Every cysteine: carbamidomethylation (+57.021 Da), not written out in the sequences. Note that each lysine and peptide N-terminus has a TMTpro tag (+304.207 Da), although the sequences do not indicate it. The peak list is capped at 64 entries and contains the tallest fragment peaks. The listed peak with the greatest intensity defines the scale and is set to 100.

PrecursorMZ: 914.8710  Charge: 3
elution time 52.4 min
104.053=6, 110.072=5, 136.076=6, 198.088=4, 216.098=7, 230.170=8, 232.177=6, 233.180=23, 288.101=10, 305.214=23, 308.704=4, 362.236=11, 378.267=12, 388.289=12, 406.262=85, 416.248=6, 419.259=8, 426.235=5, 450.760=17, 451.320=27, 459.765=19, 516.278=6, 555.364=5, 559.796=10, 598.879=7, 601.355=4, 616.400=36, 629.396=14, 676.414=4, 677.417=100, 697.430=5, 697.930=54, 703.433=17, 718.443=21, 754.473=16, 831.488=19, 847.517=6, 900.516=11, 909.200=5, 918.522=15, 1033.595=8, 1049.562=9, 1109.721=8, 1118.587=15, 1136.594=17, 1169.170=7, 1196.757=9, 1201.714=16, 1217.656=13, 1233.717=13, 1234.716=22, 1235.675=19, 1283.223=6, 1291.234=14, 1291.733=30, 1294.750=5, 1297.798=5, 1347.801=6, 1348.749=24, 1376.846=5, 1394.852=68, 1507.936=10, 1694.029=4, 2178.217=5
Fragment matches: 451.320 y1, 677.417 y3, 1109.721 y4, 555.364 y4^2, 1196.757 y5, 598.879 y5^2, 1297.798 y6, 1394.852 y7, 697.930 y7^2, 1507.936 y8, 754.473 y8^2, 1694.029 y10, 847.517 y10^2, 1169.170 y16^2, 406.262 b1, 616.400 b3, 703.433 b4, 831.488 b5, 918.522 b6, 1049.562 b7, 1136.594 b8, 1235.675 b9, 1348.749 b10, 1033.595 b14^2, 1376.846 y7-18, 900.516 b6-18, 1118.587 b8-18, 1217.656 b9-18, 378.267 a1, 909.200 prec-17^3, 198.088 SQ-18 internal, 216.098 SQ internal, 426.235 PLSQ internal, 718.443 PTSK internal, 104.053 imm(M), 305.214 whole tag
What it could be:
  TPLSQSMSVLPTSKPEK, probability 99%
Mods: only the fixed ones
Explained intensity: 71%
Protein match: Rab11 family-interacting protein 1 (RAB11FIP1, Q6WKZ4)
Protein positions: 229-245
Precursor neutral mass: 2741.591 Da
Order not fixed by the main ion series: P2-L3, P15-E16

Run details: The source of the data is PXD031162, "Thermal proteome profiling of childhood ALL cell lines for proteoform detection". Sample origin: Homo sapiens. The sample: material: cells; health: childhood B cell precursor acute lymphoblastic leukemia; extract: soluble protein after heat treatment; fraction: 55. Peptides were produced with trypsin as the protease. How were the spectra acquired? On Q Exactive HF, using HCD.